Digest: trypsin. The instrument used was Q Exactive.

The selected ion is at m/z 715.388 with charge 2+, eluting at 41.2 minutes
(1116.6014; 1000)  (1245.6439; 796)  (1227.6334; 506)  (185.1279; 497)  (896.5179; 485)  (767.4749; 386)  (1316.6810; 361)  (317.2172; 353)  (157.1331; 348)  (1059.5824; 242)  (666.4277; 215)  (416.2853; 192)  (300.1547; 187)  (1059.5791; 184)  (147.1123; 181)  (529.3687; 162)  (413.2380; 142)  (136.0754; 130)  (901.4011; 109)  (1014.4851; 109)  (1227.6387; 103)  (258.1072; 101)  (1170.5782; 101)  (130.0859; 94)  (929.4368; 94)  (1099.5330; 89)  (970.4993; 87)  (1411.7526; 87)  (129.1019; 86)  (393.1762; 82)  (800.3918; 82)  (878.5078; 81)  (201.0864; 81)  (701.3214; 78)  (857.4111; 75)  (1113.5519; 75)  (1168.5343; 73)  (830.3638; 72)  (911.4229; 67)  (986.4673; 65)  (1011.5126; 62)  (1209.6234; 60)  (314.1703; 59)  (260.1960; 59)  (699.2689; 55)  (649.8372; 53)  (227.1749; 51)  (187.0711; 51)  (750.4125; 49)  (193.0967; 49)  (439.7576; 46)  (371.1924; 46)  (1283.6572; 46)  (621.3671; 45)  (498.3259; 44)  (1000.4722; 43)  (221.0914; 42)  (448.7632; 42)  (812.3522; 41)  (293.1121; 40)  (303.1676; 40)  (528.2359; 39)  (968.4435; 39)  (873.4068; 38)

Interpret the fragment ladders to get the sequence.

From precursor m/z 715.388 and charge 2+, the neutral mass comes to 1428.761 Da.

y ions read from the C-terminal end; the starting point is water plus a proton (19.018):
y1 147.1123: +128.0945 = K
y2 260.1960: +113.0837 = L/I
y3 317.2172: +57.0212 = G
y4 416.2853: +99.0681 = V
y5 529.3687: +113.0834 = L/I
y6 666.4277: +137.0590 = H
y7 767.4749: +101.0472 = T
y8 896.5179: +129.0430 = E
y9 1059.5824: +163.0645 = Y
y10 1116.6014: +57.0190 = G
y11 1245.6439: +129.0425 = E
y12 1316.6810: +71.0371 = A
MH+ exceeds the last y ion by 113.09, corresponding to L/I

In the b series, reading runs from the N-terminus and begins at a proton (1.007):
b2 185.1279: +184.1206 = possibly A + L/I
b3 314.1703: +129.0424 = E
b4 371.1924: +57.0221 = G
b 901.4011: +530.2087 = residues not identified by this step
b 1014.4851: +113.0840 = L/I
b 1113.5519: +99.0668 = V
b 1170.5782: +57.0263 = G
b 1283.6572: +113.0790 = L/I
What is left from the last b ion to MH+ less water: 128.10 = K

The match is the peptide LAEGYETHLVGIK. Its calculated mass is 1428.761 Da. The mass differences alone cannot distinguish L from I.

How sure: 99%
Matched peaks:
129.1019 → y1-H2O
130.0859 → y1-NH3
136.0754 → immonium Y
147.1123 → y1
157.1331 → a2
185.1279 → b2
187.0711 → int. EG
193.0967 → int. GY-CO
201.0864 → int. AE
221.0914 → int. GY
258.1072 → int. AEG
260.1960 → y2
293.1121 → int. YE
314.1703 → b3
317.2172 → y3
371.1924 → b4
416.2853 → y4
439.7576 → y8-H2O++
448.7632 → y8++
529.3687 → y5
649.8372 → y12-H2O++
666.4277 → y6
767.4749 → y7
873.4068 → a8
878.5078 → y8-H2O
896.5179 → y8
901.4011 → b8
1014.4851 → b9
1059.5824 → y9
1113.5519 → b10
1116.6014 → y10
1170.5782 → b11
1227.6387 → y11-H2O
1245.6439 → y11
1283.6572 → b12
1316.6810 → y12